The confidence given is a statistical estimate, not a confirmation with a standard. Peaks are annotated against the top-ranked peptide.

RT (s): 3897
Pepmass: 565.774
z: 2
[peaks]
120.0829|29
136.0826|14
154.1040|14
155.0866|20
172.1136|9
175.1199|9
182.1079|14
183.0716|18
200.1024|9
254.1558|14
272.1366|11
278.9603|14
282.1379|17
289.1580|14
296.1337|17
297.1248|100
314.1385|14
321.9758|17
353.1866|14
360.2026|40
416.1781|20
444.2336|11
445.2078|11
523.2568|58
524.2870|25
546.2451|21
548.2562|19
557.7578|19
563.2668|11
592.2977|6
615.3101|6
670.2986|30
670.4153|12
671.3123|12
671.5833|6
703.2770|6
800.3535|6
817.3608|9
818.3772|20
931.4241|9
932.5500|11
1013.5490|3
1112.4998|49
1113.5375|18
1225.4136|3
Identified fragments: {"175.1199": "y1", "289.1580": "y2", "360.2026": "y3", "523.2568": "y4", "670.2986": "y5", "817.3608": "y6", "931.4241": "y7", "200.1024": "b2", "314.1385": "b3", "272.1366": "y2-NH3", "800.3535": "y6-NH3", "183.0716": "b2-NH3", "296.1337": "b3-H2O", "297.1248": "b3-NH3", "172.1136": "a2", "120.0829": "imm F", "671.3123": "y5 M+1"}
First choice: QANFFYANR
Confidence in the match: 0.99
Elemental formula: C52H71N15O14; Calculated monoisotopic mass: 1129.5305 Da; Backbone bonds with an ion: 7 of 8; Organism: Ornithodoros moubata; Observed mass: 1129.533 Da

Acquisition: The sample under study is from Ornithodoros moubata. Pilocarpine-stimulated saliva; in-solution trypsin digestion (DTT, iodoacetamide); pooled digest analysed by nanoLC C18, 45 min gradient, positive ESI on TripleTOF 6600+ in DDA mode (top 100) for spectral library. Recorded for this sample: material: saliva; time: adult, newly moulted, 4 months old; treatment: pilocarpine-stimulated salivation. The proteins had been digested by trypsin. What were the spectra measured on? TripleTOF 6600.